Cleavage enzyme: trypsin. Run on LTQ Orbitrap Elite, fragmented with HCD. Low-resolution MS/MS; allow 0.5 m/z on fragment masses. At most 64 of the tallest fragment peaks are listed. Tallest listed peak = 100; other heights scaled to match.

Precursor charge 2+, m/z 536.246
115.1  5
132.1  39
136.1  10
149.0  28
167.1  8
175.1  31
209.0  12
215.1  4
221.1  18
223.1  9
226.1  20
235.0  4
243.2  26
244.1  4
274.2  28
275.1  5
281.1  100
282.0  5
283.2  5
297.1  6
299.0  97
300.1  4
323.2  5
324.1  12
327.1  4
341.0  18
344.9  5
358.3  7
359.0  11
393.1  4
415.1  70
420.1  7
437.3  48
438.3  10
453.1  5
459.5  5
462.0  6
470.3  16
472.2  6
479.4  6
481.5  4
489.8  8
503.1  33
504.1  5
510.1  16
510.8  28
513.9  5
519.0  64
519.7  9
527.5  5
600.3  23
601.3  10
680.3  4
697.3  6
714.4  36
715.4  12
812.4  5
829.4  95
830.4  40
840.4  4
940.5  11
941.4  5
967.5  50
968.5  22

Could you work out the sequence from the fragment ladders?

Precursor m/z 536.246 at 2+ works out to 1070.477 Da neutral mass.

Start at 19.018 (water plus a proton) and follow the y series from the C-terminus:
y1 175.1: +156.1 = R
y2 274.2: +99.1 = V
y3 437.3: +163.1 = Y
y4 600.3: +163.0 = Y
y5 714.4: +114.1 = N
y6 829.4: +115.0 = D
Delta (MH+ - last y): 242.1 = possibly E + L/I, or K/Q + N (order not shown)

b ions: N-terminus first, starting mass one proton (1.007):
b2 243.2: +242.2 = possibly E + L/I, or K/Q + N (order not shown)
b4 472.2: +229.0 = possibly D + N, or K/Q + T (order not shown)

What the steps support is (242.2 Da)DNYYVR; they leave the rest open.

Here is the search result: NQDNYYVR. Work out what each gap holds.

The gap of 242.2 is NQ, calculated 242.102.
The peptide's calculated mass is 1070.478 Da.

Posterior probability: 99%
Ions assigned: 829.4 y6 | 415.1 y6^2 | 437.3 y3 | 830.4 y6 13C | 714.4 y5 | 175.1 y1 | 274.2 y2 | 243.2 b2 | 600.3 y4 | 226.1 b2-NH3 | 341.0 b3-NH3 | 470.3 y7-H2O^2 | 715.4 y5 13C | 940.5 y7-NH3 | 438.3 y3 13C | 601.3 y4 13C | 136.1 immonium Y | 479.4 y7^2 | 472.2 b4 | 697.3 y5-NH3 | 812.4 y6-NH3 | 941.4 y7-NH3 13C | 215.1 a2